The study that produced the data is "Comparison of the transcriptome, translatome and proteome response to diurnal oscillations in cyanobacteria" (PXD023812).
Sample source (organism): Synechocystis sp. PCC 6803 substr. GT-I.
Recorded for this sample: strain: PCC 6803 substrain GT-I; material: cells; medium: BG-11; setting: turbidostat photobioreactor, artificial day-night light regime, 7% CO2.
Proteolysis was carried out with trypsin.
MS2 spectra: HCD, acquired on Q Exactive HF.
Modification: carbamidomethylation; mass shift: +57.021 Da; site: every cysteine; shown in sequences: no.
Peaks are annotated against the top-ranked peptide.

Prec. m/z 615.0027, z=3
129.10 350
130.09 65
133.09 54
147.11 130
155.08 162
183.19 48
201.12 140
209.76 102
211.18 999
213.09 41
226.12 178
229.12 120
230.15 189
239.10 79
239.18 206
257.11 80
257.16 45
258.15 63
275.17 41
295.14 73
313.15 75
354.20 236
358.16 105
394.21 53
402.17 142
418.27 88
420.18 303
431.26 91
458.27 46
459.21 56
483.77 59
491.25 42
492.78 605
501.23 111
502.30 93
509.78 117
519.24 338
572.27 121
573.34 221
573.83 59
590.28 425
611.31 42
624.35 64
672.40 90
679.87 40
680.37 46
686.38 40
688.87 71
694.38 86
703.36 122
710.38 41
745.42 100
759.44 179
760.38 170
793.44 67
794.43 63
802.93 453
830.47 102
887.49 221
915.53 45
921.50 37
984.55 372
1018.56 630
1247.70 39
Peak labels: y1-H2O 129.10; y1-NH3 130.09; y1 147.11; internal PG 155.08; internal PGA 226.12; a2 229.12; b2-H2O 239.10; b2 257.11; y2-H2O 257.16; y2-NH3 258.15; y2 275.17; internal PGAS 313.15; b3-H2O 402.17; b3 420.18; y4 431.26; y11-H2O++ 483.77; a4 491.25; y11++ 492.78; b4-H2O 501.23; y5 502.30; b4 519.24; b5-H2O 572.27; y6 573.34; b5 590.28; y7 672.40; b6 703.36; y8 759.44; b7 760.38; y9 830.47; y10 887.49; y11 984.55
Sequence: (+26.02)-ETYVALGVPGASVAAGVQK - good
Error: -1.3 ppm; Share of listed intensity explained: 54%; Protein: C-phycocyanin beta subunit (cpcB, Q54714); Protein positions: 115-133; Order not shown by the fragments: E1-T2, G16-V17